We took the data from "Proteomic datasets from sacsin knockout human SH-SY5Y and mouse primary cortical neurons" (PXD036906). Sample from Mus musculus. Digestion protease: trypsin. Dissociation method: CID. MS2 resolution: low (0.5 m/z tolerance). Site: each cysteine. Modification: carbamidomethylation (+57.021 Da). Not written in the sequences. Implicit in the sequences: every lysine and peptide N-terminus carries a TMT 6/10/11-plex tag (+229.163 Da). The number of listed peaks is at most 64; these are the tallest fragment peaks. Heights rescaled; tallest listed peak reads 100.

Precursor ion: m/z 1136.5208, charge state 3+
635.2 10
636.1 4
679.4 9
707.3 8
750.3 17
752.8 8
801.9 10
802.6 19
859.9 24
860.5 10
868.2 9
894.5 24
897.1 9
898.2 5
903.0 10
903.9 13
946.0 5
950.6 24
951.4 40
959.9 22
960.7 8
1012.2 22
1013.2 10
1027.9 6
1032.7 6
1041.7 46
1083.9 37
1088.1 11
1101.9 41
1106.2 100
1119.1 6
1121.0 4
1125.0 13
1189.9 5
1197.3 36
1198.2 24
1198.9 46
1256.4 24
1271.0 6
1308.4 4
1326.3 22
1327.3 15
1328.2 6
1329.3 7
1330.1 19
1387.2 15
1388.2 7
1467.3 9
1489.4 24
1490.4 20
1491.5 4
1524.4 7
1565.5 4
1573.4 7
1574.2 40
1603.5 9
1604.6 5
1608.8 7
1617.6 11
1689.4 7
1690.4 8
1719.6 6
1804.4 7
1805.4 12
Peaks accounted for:
y5: 635.2
y6: 750.3
y7: 897.1
y8: 1012.2
y10: 1197.3
y11: 1326.3
y12: 1489.4
y14: 1689.4
y15: 1804.4
b6: 868.2
b11²⁺: 679.4
b12²⁺: 752.8
b13: 1603.5
b13²⁺: 802.6
b14²⁺: 859.9
b15: 1805.4
b15²⁺: 903.9
b16²⁺: 959.9
b17²⁺: 1041.7
b21²⁺: 1256.4
b22²⁺: 1330.1
b23²⁺: 1387.2
b24²⁺: 1467.3
b25²⁺: 1524.4
b26²⁺: 1573.4
b27²⁺: 1617.6
y11-H2O: 1308.4
b18²⁺ or y18²⁺: 1106.2
b20²⁺ or y20²⁺: 1198.9
y7 13C: 898.2
y8 13C: 1013.2
y10 13C: 1198.2
y11 13C: 1327.3
y12 13C: 1490.4
b13 13C: 1604.6
y14 13C: 1690.4
Peptide call: HSLSTLGSANCFVDSLYEGQDFDCNVSR
How sure: 99%
Mods: only the fixed ones
Molecular formula: C141[13C]4H220N39[15N]O51S2
Intensity explained: 64%
Backbone bonds with an ion: 17 of 27
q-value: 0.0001
From protein: Heat shock 70 kDa protein 14 (Hspa14, Q99M31)
Taxon: Mus musculus
Observed mass: 3406.541 Da
Stretches of unproven order: H1-L6, G7-C11, G19-Q20